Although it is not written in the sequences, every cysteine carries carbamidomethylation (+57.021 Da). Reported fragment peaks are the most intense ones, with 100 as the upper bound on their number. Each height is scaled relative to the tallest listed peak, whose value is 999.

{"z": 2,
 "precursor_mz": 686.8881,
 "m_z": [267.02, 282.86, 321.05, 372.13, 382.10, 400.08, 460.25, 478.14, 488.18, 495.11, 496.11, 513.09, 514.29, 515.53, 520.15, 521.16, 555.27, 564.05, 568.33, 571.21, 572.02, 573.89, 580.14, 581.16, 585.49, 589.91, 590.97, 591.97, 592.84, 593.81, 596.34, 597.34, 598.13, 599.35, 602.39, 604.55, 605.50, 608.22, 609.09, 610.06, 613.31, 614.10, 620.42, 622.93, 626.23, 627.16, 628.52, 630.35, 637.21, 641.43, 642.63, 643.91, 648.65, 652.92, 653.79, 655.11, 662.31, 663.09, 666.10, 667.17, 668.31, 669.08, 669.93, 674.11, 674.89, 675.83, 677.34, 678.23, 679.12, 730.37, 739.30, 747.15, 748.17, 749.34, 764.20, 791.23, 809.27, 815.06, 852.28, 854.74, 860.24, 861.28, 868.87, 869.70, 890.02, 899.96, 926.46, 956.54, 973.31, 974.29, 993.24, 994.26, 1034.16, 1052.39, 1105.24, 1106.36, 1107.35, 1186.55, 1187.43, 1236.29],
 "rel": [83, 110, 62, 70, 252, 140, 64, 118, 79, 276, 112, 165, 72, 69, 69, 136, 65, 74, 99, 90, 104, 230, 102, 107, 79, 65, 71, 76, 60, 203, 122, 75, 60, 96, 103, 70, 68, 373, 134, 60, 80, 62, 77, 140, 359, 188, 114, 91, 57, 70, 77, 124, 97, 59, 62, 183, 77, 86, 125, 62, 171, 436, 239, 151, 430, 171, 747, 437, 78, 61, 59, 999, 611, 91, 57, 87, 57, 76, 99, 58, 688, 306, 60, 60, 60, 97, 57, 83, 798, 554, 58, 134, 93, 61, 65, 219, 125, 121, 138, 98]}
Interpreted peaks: 282.86 -> b4-18, 321.05 -> y3, 372.13 -> a5, 382.10 -> b5-18, 400.08 -> b5, 495.11 -> b6-18, 496.11 -> b6-18 iso1, 513.09 -> b6, 514.29 -> b6 iso1, 521.16 -> y5, 593.81 -> y12^2+, 608.22 -> b7-18, 609.09 -> b7-18 iso1, 626.23 -> b7, 627.16 -> b7 iso1, 747.15 -> y7, 748.17 -> y7 iso1, 852.28 -> b9, 860.24 -> y8, 861.28 -> y8 iso1, 973.31 -> y9, 974.29 -> y9 iso1, 1052.39 -> b11, 1186.55 -> y12
Sequences that fit: {"SVGGVLLPETVSSK": "strong, 90%"}
Calculated mass: 1371.7609 Da | Precursor mass error: +0.5 ppm | Explained intensity: 44% | Cleavages seen: 6 of 13 | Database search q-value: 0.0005 | Species: Ceratopteris richardii | Neutral mass: 1371.762 Da | Order taken from the database: S1-V2, G3-V5, P8-E9, T10-V11, S12-K14

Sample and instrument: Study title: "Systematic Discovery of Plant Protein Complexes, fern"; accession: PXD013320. The biological source of the sample is Ceratopteris richardii. Sample conditions: run type: fraction series; material: frond extract; extract: native extract, size exclusion chromatography. Protease: trypsin. Measured on Orbitrap Fusion. Fragments were measured at unit resolution, so match them within 0.5 m/z.